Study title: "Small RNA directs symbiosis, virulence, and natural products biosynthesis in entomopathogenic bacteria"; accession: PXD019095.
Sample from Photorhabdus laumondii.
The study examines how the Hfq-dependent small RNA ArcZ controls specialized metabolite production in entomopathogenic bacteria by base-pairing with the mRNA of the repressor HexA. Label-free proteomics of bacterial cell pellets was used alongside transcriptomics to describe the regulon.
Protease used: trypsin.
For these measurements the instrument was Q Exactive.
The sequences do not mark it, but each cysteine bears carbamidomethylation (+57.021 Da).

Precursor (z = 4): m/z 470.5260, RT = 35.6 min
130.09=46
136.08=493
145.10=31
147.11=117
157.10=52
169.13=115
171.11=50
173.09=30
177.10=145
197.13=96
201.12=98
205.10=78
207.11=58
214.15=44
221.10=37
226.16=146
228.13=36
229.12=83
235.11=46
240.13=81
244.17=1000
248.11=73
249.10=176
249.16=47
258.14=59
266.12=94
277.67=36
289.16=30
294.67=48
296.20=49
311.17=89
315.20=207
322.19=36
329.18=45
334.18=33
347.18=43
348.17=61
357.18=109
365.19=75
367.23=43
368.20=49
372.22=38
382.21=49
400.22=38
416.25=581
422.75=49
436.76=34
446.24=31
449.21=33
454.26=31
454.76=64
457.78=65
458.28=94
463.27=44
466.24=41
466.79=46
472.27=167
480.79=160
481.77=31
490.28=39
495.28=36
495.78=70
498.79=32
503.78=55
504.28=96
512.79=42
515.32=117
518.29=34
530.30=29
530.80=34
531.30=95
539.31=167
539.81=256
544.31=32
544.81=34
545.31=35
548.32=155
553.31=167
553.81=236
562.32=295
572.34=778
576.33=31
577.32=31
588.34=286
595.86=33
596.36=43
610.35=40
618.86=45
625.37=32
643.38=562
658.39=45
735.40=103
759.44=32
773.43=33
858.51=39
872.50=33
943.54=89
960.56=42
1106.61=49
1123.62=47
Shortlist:
#1 QHVTKPVVAYIAGVTAPK, probability 0.99
Elemental formula: C87H143N23O23
Calculated mass: 1878.0727 Da
Explained intensity: 70%
Cleavages seen: 12 of 17
Protein: Succinate--CoA ligase [ADP-forming] subunit alpha (sucD, A0A6L9JF05)
Protein positions: 224-241
Stretches of unproven order: Q1-H2, K5-A9
Fragment assignments:
130.09  y1-NH3
136.08  immonium Y
145.10  TA-CO internal
147.11  y1
157.10  GV internal
169.13  PV-CO internal
171.11  VA internal
173.09  TA internal
197.13  PV internal
201.12  VT internal
207.11  AY-CO internal
226.16  y2-H2O
228.13  AGV internal
235.11  AY internal
240.13  GVT-H2O internal
244.17  y2
248.11  b2-H2O
249.10  b2-NH3
249.16  y5-H2O++
258.14  GVT internal
266.12  b2
277.67  y6-H2O++
289.16  b5-NH3++
296.20  PVV internal
315.20  y3
322.19  y7++
329.18  AGVT internal
334.18  VAY internal
347.18  b3-H2O
348.17  b3-NH3
365.19  b3
367.23  PVVA internal
416.25  y4
436.76  b8-NH3++
449.21  b4-NH3
466.24  b4
472.27  b9-NH3++
480.79  b9++
515.32  y5
530.30  PVVAY internal
553.31  b10-H2O++
553.81  b10-NH3++
562.32  b10++
572.34  y6
576.33  b5-H2O
618.86  b11++
625.37  y7-H2O
643.38  y7
773.43  b7-NH3
872.50  b8-NH3
943.54  b9-NH3
960.56  b9
1106.61  b10-NH3
1123.62  b10